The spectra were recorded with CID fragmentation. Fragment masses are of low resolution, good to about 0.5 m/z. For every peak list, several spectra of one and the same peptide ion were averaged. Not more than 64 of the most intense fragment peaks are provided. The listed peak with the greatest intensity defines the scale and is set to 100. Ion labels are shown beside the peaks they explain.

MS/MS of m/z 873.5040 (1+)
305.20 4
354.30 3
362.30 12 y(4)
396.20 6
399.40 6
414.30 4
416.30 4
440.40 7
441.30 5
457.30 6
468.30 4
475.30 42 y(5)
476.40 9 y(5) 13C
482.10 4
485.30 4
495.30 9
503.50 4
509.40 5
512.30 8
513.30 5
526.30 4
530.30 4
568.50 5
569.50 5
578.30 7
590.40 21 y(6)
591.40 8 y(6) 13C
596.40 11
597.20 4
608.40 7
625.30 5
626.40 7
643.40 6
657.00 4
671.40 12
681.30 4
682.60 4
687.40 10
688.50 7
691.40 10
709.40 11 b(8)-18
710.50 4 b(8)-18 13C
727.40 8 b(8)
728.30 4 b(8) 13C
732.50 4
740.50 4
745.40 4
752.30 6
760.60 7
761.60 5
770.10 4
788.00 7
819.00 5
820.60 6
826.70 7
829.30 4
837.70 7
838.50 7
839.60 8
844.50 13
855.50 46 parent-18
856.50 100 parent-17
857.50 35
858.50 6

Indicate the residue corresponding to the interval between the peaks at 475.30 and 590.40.
The residue matching the gap of 115.10 is aspartate (D), residue mass 115.03.

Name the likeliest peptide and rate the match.
IGIDLGGTK
Estimated confidence: 0.99

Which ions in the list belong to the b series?
b8.

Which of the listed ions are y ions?
y4, y5 and y6.